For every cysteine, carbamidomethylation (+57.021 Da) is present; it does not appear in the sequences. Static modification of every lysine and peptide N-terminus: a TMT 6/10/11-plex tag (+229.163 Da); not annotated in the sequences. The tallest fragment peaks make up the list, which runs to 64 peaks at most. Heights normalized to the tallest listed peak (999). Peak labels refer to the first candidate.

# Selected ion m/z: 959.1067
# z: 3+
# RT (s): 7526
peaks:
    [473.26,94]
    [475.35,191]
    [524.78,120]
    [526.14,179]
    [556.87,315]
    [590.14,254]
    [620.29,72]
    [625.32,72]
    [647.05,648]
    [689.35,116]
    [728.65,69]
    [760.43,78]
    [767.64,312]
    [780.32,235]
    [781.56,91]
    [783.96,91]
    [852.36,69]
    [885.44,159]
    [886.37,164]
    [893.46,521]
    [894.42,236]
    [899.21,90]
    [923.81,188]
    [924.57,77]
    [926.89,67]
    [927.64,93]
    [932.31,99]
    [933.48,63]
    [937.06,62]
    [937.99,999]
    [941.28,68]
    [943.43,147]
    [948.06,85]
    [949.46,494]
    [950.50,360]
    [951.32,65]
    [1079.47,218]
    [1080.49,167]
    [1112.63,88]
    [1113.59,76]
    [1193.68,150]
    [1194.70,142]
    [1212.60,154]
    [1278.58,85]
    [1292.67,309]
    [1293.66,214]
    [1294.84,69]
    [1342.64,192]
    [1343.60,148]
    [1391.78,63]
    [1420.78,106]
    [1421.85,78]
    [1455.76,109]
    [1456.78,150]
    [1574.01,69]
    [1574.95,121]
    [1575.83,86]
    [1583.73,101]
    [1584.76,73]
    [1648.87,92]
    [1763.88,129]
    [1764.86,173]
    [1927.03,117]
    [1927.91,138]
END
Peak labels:
b2 473.26
y7^2+ 475.35
y8^2+ 556.87
y4 590.14
b3 620.29
b9^2+ 647.05
y5 689.35
y11^2+ 728.65
b11^2+ 767.64
b4 780.32
y6 852.36
b5 893.46
b5 13C 894.42
y14^2+ 899.21
y7-17 or b6-18 932.31
y7 949.46
b7 1079.47
b7 13C 1080.49
y8 1112.63
y8 13C 1113.59
b9 1292.67
b9 13C 1293.66
y10 1342.64
y10 13C 1343.60
b10 1420.78
b10 13C 1421.85
y11 1455.76
y12 1583.73
y12 13C 1584.76
b12 1648.87
b13 1763.88
b13 13C 1764.86
b14 1927.03
b14 13C 1927.91
Possible peptides:
  ENFCIGENVQLDDYPYVHM[+15.9949]MR: toss-up, 50%
  ENFCIGENVQLDDYPYVHMM[+15.9949]R: toss-up, 45%
Protein's organism: Paratrimastix pyriformis

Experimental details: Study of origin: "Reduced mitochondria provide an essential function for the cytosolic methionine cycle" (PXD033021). The analysed material came from Paratrimastix pyriformis. Recorded for this sample: material: cells; tmt channels: differential centrifugation subcellular fractions (LOPIT). The proteins underwent trypsin digestion. MS/MS on Orbitrap Fusion, fragmentation by CID. Low-resolution MS/MS; allow 0.5 m/z on fragment masses.